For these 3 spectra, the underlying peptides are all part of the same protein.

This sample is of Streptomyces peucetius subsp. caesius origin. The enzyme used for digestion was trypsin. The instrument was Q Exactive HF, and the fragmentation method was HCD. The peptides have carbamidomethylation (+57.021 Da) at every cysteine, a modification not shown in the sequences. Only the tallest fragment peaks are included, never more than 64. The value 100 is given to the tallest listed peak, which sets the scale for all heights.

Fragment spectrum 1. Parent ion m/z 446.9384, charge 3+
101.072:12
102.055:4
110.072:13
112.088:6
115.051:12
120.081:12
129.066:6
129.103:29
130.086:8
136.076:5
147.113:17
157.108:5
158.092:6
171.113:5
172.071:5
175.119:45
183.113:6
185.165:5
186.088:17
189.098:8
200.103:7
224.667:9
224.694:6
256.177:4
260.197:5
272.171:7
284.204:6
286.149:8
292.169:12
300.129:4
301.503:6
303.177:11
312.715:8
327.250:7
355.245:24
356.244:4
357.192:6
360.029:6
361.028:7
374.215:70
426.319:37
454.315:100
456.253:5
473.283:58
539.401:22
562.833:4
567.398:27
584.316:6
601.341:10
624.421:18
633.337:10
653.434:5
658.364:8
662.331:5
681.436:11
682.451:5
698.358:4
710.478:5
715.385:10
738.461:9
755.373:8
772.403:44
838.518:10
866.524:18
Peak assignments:
y1 175.119
y2 303.177
y3 374.215
y4 473.283
y5 601.341
y6 658.364
y7 715.385
y8 772.403
b2 256.177
b3 355.245
b4 454.315
b5 567.398
b5++ 284.204
b6 624.421
b6++ 312.715
b7 681.436
b8 738.461
b9 866.524
y1-H2O 157.108
y1-NH3 158.092
y2-NH3 286.149
y3-NH3 357.192
y4-NH3 456.253
y5-NH3 584.316
y7-NH3 698.358
y8-NH3 755.373
b2-NH3++ 120.081
a3 327.250
a4 426.319
a5 539.401
internal GG 115.051
internal IG 171.113
internal GGG 172.071
internal GQ 186.088
internal AQ 200.103
internal GGGQ 300.129
imm Q 101.072
imm R-NH3 112.088
Best hit: RVVVIGGGQVAQR
Est. probability: 0.85
Could also be: RVVVLGGGQVAQR 0.15
I/L variants: identical fragment masses.

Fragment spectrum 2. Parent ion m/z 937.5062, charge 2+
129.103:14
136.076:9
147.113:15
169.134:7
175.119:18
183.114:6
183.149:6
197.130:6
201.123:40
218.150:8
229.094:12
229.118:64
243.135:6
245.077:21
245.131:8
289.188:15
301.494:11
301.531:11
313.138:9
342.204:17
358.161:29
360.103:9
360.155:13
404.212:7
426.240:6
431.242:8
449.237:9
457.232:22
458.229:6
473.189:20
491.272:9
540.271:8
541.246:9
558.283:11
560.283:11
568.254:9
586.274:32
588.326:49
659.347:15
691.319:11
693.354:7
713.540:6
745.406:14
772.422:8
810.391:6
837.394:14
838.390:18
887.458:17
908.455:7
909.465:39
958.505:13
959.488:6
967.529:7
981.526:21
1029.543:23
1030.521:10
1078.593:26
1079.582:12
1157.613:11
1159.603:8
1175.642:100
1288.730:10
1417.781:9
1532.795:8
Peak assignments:
y1 147.113
y2 218.150
y3 289.188
y4 404.212
y7 745.406
y9 981.526
y9++ 491.272
y10 1078.593
y11 1175.642
y11++ 588.326
y12 1288.730
y13 1417.781
y14 1532.795
b2 229.118
b3 342.204
b4 457.232
b5 586.274
b9 1030.521
y1-H2O 129.103
b5-H2O 568.254
a2 201.123
internal EL 243.135
internal DE 245.077
internal LDE 358.161
internal PPHV 431.242
internal PPHVE 560.283
Best hit: DLLDELPPHVEVIDAAK
Est. probability: 0.90
Could also be: n/a

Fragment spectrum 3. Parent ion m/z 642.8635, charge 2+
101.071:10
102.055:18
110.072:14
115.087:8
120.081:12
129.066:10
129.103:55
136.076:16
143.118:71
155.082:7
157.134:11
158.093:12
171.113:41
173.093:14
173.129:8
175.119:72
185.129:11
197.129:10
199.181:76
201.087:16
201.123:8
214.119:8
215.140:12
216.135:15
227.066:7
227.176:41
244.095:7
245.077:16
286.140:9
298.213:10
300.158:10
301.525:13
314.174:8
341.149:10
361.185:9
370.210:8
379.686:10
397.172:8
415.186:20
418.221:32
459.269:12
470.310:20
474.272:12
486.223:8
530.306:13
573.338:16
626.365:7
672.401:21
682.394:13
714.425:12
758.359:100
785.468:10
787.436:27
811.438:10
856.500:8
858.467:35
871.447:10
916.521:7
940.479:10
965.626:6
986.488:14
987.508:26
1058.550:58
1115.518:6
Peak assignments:
y1 175.119
y3 361.185
y4 474.272
y5 573.338
y6 672.401
y7 787.436
y8 858.467
y9 987.508
y10 1058.550
b2 227.176
b3 298.213
y1-NH3 158.093
a2 199.181
internal ADV 286.140
internal IAD 300.158
internal LAE 314.174
internal EADV 415.186
imm E 102.055
Best hit: LLAEADVVIADR
Est. probability: 0.99
Could also be: n/a
Probably co-isolated: RLTVPDEEQAAALAVAGGR (3+, m/z 642.01): y5 459.269, b4 470.310, y6 530.306, b6 682.394, y8 714.425, y9 785.468, b7 811.438, y10 856.500, b8 940.479

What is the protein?
Uroporphyrinogen-III C-methyltransferase (cobA, A0ABY6I2D4).

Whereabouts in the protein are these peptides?
RVVVIGGGQVAQR (23-35), LLAEADVVIADR (192-203), DLLDELPPHVEVIDAAK (208-224).

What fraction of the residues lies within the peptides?
Sequence coverage: 42/410 residues, 10%.